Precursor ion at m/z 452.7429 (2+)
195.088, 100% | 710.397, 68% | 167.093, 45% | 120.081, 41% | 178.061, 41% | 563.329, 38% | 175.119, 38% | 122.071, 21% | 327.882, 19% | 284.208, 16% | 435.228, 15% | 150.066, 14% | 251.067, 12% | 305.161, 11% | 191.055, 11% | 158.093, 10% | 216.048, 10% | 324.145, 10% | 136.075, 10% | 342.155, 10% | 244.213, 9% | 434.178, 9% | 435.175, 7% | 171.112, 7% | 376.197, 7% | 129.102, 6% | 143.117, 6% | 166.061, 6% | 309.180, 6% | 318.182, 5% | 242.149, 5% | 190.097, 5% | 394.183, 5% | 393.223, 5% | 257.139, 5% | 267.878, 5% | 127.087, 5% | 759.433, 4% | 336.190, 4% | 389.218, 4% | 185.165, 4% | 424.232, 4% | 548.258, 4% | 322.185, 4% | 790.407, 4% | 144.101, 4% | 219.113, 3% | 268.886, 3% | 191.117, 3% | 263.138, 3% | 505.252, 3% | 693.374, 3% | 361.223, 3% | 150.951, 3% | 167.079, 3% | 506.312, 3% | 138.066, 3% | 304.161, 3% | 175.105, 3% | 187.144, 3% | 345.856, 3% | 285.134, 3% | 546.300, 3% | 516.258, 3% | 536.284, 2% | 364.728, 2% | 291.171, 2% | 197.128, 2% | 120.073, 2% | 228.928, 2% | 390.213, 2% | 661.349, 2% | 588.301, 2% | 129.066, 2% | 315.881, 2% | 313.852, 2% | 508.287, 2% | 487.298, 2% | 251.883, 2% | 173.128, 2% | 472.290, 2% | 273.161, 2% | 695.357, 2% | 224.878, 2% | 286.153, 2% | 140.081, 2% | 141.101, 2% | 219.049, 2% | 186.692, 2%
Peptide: GHFGLAFR
Reliability: 99%
Next best: -
Modified residues: none
Formula: C43H61N13O9
Calculated mass: 903.4715 Da
Precursor error: -0.3 ppm
Matched intensity: 56%
Cleavages seen: 7 of 7
Protein match: Ribonuclease R (rnr, A0A918PU00)
Residues: 560-567
Organism: Echinicola pacifica
Order not fixed by the main ion series: none
Explained peaks: 120.081 (Imm-F), 143.117 (internal GL-CO), 158.093 (y1-NH3), 167.093 (a2), 171.112 (internal GL), 175.119 (y1), 191.117 (internal AF-CO), 195.088 (b2), 219.113 (internal AF), 242.149 (internal GLA), 257.139 (internal HF-CO), 285.134 (internal HF), 305.161 (y2-NH3), 318.182 (internal FGL), 322.185 (y2), 324.145 (b3-H2O), 342.155 (b3), 376.197 (y3-NH3), 389.218 (internal FGLA), 393.223 (y3), 424.232 (y7++), 506.312 (y4), 546.300 (y5-NH3), 563.329 (y5), 693.374 (y6-NH3), 710.397 (y6)

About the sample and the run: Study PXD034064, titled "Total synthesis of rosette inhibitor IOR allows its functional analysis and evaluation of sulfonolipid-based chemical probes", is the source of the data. For digestion, trypsin was used.